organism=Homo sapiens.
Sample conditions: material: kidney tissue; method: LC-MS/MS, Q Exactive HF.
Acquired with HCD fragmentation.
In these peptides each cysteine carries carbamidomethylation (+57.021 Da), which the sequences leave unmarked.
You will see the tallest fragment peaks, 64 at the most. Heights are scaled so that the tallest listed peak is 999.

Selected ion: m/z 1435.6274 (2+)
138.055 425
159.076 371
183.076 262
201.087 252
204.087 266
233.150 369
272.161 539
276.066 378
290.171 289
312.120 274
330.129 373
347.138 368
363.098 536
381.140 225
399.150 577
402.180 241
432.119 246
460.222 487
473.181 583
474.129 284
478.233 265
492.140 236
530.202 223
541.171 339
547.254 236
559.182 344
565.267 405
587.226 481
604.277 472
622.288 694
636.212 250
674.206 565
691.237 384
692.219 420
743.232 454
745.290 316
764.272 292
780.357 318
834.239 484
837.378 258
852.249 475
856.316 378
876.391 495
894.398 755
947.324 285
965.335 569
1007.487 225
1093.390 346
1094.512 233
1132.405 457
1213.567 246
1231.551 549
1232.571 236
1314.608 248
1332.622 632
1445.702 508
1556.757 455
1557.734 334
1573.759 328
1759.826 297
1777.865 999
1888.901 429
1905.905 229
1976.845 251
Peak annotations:
233.150  y2
290.171  y3
478.233  y5
565.267  y6
622.288  y7
780.357  y9
837.378  y10
894.398  y11
1007.487  y12
1094.512  y13
1332.622  y15
1445.702  y16
1573.759  y17
1777.865  y19
1905.905  y20
201.087  b2
330.129  b3
692.219  b6
852.249  b7
965.335  b8
1093.390  b9
1976.845  b17
272.161  y3-H2O
460.222  y5-H2O
547.254  y6-H2O
604.277  y7-H2O
876.391  y11-H2O
1213.567  y14-H2O
1314.608  y15-H2O
1759.826  y19-H2O
1888.901  y20-NH3
183.076  b2-H2O
312.120  b3-H2O
399.150  b4-H2O
559.182  b5-H2O
674.206  b6-H2O
834.239  b7-H2O
947.324  b8-H2O
1132.405  b10-H2O
159.076  internal-GT
276.066  internal-CD
347.138  internal-GMGT
363.098  internal-SCD
402.180  internal-CLQ
492.140  internal-ESCD
ID: EAESCDCLQGFQLTHSLGGGTGSGMGTL [99%]
Modifications: only the fixed ones; Chemical formula: C116H184N34O45S3; Error: +3.0 ppm; Explained intensity: 73%; Measured neutral mass: 2869.240 Da; Order taken from the database: E1-A2, S4-D6, G10-F11, T14-H15, G20-T21, G24-M25, T27-L28